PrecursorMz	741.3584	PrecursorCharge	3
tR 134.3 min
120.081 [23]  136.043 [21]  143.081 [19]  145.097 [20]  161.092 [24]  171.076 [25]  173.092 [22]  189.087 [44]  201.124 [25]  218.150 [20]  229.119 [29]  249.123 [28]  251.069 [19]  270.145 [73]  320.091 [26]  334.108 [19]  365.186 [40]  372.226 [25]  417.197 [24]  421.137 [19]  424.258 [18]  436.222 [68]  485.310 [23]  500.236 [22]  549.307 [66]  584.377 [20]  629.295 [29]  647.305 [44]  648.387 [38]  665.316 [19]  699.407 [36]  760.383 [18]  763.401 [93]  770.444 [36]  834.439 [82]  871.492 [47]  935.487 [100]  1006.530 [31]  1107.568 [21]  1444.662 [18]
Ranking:
1) STVETFISSM[Dioxidation]TATADVLAM[Oxidation]AK	85%
Modified residues: dioxidation on M10 and oxidation on M19
Theoretical neutral mass: 2221.0494 Da
Mass error: +1.8 ppm
Intensity explained: 86%
From protein: Cytochrome b-c1 complex subunit Rieske, mitochondrial (RIP1, P08067)
Taxon: Saccharomyces cerevisiae
Measured neutral mass: 2221.053 Da
Identified fragments:
* 120.08 = imm F
* 145.10 = TA-CO internal
* 161.09 = a2
* 171.08 = b2-H2O
* 173.09 = TA internal
* 189.09 = b2
* 201.12 = y2-NH3
* 218.15 = y2
* 229.12 = VE internal
* 249.12 = TF internal
* 251.07 = SM[Dioxidation] internal
* 270.15 = b3-H2O
* 365.19 = y3
* 372.23 = y4-CH4SO
* 417.20 = b4
* 436.22 = y4
* 485.31 = y5-CH4SO
* 500.24 = b5-H2O
* 549.31 = y5
* 584.38 = y6-CH4SO
* 647.31 = b6-H2O
* 665.32 = b6
* 699.41 = y7-CH4SO
* 760.38 = b7-H2O
* 763.40 = y7
* 770.44 = y8-CH4SO
* 834.44 = y8
* 871.49 = y9-CH4SO
* 935.49 = y9
* 1006.53 = y10
* 1107.57 = y11
* 1444.66 = y14

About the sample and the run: In terms of species, the sample is from Saccharomyces cerevisiae. The sample: material: mitochondria. Protease: trypsin. The mass spectrometer was Orbitrap Exploris 480.